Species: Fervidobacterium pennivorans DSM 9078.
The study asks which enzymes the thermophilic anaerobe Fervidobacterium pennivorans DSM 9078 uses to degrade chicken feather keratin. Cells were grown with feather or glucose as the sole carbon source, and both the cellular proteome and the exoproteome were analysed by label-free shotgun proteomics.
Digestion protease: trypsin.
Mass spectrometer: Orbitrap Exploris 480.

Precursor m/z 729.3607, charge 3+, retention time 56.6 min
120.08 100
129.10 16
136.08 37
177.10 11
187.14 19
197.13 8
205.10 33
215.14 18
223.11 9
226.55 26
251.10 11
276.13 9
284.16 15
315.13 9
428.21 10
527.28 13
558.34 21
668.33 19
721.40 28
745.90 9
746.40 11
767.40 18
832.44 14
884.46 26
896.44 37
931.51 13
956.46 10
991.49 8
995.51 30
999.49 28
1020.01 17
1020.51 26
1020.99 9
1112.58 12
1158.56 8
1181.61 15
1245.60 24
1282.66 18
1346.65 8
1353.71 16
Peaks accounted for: y5 at 558.34 | y6 at 721.40 | y7 at 884.46 | y8 at 999.49 | y9 at 1112.58 | y11 at 1282.66 | y12 at 1353.71 | y13^2 at 745.90 | y17^2 at 991.49 | y18^2 at 1020.01 | b2 at 205.10 | b3 at 276.13 | y1-H2O at 129.10 | a2 at 177.10 | Imm-F at 120.08 | Imm-Y at 136.08 | y13^2 isotope at 746.40 | y18^2 isotope at 1020.51
Putative peptide: FGAEQYHAGLLDYYGRPTK, probability 0.99
Modifications: none; Calculated mass: 2185.0593 Da; Error: +0.5 ppm; Bond coverage: 11 of 18; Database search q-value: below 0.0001; Source protein: Beta-galactosidase (Ferpe_0848, H9UBS1); Taxon: Fervidobacterium pennivorans; Order not fixed by the main ion series: E4-Y6, G9-L10, G15-K19